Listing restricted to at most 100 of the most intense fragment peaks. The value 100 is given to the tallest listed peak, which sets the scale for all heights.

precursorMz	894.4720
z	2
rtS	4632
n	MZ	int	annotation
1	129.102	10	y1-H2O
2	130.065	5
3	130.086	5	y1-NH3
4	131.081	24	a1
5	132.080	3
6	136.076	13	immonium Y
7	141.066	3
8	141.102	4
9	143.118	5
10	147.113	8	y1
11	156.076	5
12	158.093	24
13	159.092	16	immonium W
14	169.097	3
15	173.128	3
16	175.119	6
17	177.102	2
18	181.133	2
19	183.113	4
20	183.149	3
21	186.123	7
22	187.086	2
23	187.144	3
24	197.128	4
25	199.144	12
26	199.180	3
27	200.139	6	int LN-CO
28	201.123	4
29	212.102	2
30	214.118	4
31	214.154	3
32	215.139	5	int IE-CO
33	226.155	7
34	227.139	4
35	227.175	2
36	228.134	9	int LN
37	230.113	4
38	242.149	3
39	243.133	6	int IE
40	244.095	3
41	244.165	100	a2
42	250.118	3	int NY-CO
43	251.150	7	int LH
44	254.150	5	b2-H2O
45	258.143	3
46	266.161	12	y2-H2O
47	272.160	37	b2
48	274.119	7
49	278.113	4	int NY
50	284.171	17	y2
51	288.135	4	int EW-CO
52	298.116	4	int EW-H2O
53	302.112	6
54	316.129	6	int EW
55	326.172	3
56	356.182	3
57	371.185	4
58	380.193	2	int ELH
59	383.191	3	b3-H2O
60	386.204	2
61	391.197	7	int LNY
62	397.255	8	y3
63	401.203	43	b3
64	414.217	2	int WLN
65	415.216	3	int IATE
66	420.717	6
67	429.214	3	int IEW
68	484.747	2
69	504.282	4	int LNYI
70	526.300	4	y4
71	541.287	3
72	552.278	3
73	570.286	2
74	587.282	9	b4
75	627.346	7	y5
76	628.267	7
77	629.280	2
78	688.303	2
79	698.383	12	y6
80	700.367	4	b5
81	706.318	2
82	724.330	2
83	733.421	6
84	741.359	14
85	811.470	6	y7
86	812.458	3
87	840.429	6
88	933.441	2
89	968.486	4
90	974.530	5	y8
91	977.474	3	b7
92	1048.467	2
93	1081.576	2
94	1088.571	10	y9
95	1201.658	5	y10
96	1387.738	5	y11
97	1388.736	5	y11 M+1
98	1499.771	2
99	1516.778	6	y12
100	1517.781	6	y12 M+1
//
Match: [+57.0215]-TIEWLNYIATELHK - leaning

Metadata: Source organism: Escherichia coli. Proteolysis was carried out with trypsin. Precursors were fragmented using HCD; instrument: Q Exactive.